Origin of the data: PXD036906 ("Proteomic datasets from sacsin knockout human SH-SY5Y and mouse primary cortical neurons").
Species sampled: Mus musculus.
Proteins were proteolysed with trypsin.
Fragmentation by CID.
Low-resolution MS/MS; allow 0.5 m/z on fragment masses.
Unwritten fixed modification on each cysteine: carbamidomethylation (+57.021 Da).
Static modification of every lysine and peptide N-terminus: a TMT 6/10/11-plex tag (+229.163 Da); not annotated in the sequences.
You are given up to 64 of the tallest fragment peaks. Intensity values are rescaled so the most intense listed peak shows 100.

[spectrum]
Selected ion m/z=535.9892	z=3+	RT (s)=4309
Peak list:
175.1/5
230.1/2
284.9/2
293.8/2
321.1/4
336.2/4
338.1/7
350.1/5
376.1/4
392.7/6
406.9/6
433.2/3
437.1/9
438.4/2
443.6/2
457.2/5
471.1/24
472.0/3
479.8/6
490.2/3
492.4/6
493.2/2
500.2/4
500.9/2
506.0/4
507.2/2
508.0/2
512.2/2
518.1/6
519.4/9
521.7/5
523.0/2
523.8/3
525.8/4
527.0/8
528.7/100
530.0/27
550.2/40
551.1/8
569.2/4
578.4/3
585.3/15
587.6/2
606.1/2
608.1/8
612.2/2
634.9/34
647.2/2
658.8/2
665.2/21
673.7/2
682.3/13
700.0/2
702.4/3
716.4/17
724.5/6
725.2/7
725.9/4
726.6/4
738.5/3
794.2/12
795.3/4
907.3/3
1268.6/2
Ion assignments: 175.1 [y(1) +R], 338.1 [y(2) +Y], 437.1 [y(3) +V], 550.2 [y(4) +I], 665.2 [y(5) +D], 794.2 [y(6) +E], 907.3 [y(7) +L], 350.1 [b(4)++], 406.9 [b(5)++ +L], 528.7 [b(7)++ +ED], 585.3 [b(8)++ +I], 1268.6 [b(9) +V], 634.9 [b(9)++], 716.4 [b(10)++ +Y], 321.1 [y(2)-NH3], 569.2 [b(3)-NH3], 682.3 [b(4)-NH3], 471.1 [b(6)++ or a(2)], 551.1 [y(4) isotope], 795.3 [y(6) isotope]
Top candidate: RLSLLEDIVYR (99%)
Formula: C70[13C]4H125N18[15N]O20; Error: +0.3 ppm; Share of listed intensity explained: 64%; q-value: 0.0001; Species: Mus musculus